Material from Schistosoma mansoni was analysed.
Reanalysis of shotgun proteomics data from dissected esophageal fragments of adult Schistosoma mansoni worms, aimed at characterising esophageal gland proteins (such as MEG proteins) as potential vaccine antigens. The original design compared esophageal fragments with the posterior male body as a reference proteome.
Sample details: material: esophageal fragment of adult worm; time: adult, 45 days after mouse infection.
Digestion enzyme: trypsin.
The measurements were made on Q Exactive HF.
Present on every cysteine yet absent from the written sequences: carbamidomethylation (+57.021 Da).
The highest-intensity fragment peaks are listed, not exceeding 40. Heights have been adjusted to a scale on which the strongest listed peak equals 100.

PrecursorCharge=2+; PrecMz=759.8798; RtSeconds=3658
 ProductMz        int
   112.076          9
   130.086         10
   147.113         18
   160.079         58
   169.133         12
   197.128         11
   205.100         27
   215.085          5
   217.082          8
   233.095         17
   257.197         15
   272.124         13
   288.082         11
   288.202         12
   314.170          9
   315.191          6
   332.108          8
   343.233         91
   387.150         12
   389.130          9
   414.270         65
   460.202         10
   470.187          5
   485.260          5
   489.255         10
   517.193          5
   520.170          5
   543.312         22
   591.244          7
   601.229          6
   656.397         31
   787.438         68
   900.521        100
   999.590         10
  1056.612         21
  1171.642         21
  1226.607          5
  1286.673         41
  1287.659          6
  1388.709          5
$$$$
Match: MTDDGVLMLEAPVK [very high, 99%]
Modifications: none
Calculated monoisotopic mass: 1517.7470 Da
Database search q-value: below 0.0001
Measured neutral mass: 1517.745 Da
Order not shown by the fragments: M1-T2, P12-V13
Peak labels:
147.113,y1
343.233,y3
414.270,y4
543.312,y5
656.397,y6
787.438,y7
900.521,y8
999.590,y9
1056.612,y10
1171.642,y11
1286.673,y12
233.095,b2
520.170,b5
130.086,y1-17
215.085,b2-18
601.229,b6-18
205.100,a2
169.133,internal-PV-28
197.128,internal-PV
217.082,internal-TD
272.124,internal-DGV
288.082,internal-DDG
314.170,internal-LEA
332.108,internal-TDD
387.150,internal-DDGV
389.130,internal-TDDG